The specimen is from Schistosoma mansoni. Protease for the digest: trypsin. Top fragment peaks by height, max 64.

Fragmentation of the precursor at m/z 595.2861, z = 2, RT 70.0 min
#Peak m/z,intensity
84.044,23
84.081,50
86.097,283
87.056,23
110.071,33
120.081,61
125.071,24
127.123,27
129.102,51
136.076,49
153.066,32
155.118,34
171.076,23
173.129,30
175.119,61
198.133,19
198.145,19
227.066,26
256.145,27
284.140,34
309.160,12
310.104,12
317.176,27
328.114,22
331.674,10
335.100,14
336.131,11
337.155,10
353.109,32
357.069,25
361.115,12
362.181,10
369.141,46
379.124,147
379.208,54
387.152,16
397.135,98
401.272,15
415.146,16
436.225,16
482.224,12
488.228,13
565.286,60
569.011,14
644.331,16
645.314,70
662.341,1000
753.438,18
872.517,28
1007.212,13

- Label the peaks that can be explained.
    175.12 y1 +R
  379.21 y3 +GF
  565.29 y4 +W
  662.34 y5 +P
  331.67 y5++
  227.07 b2 +[Gln->pyro-Glu]-QD
  328.11 b3 +T
  415.15 b4 +S
  362.18 y3-NH3
  645.31 y5-NH3
  310.10 b3-H2O
  397.14 b4-H2O
  84.04 a1
  387.15 a4
  256.15 internal PW-CO
  284.14 internal PW
  488.23 internal PWGF
  86.10 immonium L/I
  120.08 immonium F

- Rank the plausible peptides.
  * [Gln->pyro-Glu]-QDTSIPWGFR: 99%

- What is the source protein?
  Putative pdz and lim domain protein (G4VPH8), residues 13 to 22.

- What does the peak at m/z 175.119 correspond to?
  m/z 175.119 is assigned as y1, that is, the last residue (R), charge 1+.

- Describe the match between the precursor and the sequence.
  The theoretical m/z is 595.2855, which gives an error of +1.1 ppm.

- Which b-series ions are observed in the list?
  b2, b3 and b4.